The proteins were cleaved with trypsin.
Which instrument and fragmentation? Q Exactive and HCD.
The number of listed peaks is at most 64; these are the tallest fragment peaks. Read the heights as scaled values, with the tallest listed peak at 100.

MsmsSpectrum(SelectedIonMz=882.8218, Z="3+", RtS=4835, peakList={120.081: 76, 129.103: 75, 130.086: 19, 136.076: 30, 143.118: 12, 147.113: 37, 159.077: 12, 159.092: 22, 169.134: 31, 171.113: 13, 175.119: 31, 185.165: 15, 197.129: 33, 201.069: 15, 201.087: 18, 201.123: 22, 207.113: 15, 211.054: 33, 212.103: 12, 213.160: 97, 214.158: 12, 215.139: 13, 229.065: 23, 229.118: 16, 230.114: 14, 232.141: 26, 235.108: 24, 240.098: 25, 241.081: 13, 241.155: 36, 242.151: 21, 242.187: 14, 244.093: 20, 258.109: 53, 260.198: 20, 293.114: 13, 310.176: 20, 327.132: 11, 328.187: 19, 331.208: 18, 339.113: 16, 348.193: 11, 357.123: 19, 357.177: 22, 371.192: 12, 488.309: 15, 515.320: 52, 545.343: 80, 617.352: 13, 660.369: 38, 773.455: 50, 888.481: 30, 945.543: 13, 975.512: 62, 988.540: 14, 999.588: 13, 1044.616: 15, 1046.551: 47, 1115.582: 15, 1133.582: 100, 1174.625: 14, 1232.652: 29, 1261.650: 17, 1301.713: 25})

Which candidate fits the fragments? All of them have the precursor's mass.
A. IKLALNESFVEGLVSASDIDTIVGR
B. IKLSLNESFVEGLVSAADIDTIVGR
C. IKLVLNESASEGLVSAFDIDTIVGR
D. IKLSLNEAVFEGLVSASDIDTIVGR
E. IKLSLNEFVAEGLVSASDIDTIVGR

E
The counts of b and y ions that match are 13 for A, 9 for B, 8 for C, 13 for D and 15 for E.

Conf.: 0.99
Identified fragments:
175.119	y1 +R
232.141	y2 +G
331.208	y3 +V
545.343	y5 +TI
660.369	y6 +D
773.455	y7 +I
888.481	y8 +D
975.512	y9 +S
1046.551	y10 +A
1133.582	y11 +S
1232.652	y12 +V
242.187	b2 +IK
945.543	b8
1044.616	b9 +V
1301.713	b12 +AEG
169.134	b3-H2O(2+)
240.098	internal AEG-H2O
258.109	internal AEG
357.177	internal LNE
371.192	internal AEGL
120.081	imm. F